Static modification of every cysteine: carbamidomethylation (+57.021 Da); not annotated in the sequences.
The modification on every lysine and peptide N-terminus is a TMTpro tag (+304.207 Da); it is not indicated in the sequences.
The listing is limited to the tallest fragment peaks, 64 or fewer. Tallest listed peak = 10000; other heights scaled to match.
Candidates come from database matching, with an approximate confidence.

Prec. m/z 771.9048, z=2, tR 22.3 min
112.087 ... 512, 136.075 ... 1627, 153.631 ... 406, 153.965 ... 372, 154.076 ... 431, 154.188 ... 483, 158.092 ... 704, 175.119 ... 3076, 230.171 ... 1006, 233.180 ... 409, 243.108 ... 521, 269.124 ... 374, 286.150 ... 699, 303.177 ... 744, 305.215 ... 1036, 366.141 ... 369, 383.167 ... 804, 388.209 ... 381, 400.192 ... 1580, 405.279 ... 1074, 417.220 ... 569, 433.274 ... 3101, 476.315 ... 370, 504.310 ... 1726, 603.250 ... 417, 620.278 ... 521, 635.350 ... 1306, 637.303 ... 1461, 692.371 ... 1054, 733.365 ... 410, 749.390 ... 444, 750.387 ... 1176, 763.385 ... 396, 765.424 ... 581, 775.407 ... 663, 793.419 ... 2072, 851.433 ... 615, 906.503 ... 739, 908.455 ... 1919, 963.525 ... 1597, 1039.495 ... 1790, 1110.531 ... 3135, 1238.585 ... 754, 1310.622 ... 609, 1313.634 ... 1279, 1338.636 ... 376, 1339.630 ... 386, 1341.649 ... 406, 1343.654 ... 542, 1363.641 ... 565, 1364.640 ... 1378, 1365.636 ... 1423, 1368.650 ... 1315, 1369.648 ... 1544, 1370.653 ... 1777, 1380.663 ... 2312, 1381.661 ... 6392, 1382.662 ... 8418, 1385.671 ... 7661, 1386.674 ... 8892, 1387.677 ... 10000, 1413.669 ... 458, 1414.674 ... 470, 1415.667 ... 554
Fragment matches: 175.119 y1; 303.177 y2; 417.220 y3; 637.303 y5; 750.387 y6; 851.433 y7; 908.455 y8; 1039.495 y9; 1110.531 y10; 433.274 b1; 504.310 b2; 635.350 b3; 692.371 b4; 793.419 b5; 906.503 b6; 963.525 b7; 158.092 y1-NH3; 286.150 y2-NH3; 400.192 y3-NH3; 620.278 y5-NH3; 733.365 y6-NH3; 775.407 b5-H2O; 405.279 a1; 476.315 a2; 765.424 a5; 763.385 precursor-NH3++; 112.087 imm. R-NH3; 136.075 imm. Y; 305.215 intact tag
Plausible peptides:
#1 QAMGTIGYNQR	almost certain, 99%
Modified residues: only the fixed ones; Elemental formula: C59[13C]7H108N18[15N]2O20S; Error: +0.4 ppm; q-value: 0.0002; Observed mass: 1541.795 Da; Residues the ladder does not order: none

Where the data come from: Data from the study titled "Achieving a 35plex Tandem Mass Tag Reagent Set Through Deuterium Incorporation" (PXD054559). The sample material stems from Homo sapiens. The sample: material: cells. Digestion protease: trypsin. Fragmentation: HCD.